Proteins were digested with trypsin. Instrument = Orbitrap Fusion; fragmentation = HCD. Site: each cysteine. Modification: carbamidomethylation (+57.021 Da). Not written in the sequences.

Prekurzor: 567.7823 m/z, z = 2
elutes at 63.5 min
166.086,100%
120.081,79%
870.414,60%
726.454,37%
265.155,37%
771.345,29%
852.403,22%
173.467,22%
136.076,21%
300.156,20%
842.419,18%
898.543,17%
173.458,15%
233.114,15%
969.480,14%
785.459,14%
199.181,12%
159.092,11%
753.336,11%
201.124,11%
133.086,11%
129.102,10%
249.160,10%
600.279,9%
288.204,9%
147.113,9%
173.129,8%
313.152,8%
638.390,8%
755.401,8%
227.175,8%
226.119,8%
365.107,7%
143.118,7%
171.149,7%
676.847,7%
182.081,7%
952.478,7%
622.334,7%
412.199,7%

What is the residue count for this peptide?
Peptide length = 11 residues.

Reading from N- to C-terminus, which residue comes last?
The residue is phenylalanine (F).

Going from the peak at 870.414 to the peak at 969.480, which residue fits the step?
The spacing of 99.066 matches valine (V), whose residue mass is 99.068.

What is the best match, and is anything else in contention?
SPQWTGGGVVF, probability 99%

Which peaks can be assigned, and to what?
y1 = 166.086; y2 = 265.155; b3 = 313.152; b5 = 600.279; b8 = 771.345; b9 = 870.414; b10 = 969.480; b8-H2O = 753.336; b9-H2O = 852.403; a9 = 842.419; internal PQ = 226.119; internal PQW = 412.199; Imm-F = 120.081; Imm-W = 159.092

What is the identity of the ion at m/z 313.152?
What appears at m/z 313.152 is b3, namely the first 3 residues (SPQ), charge 1+.

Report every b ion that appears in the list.
b3, b5, b8, b9 and b10.

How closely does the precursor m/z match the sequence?
From the calculated m/z, 567.7826, an error of -0.5 ppm follows.

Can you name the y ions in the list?
y1 and y2.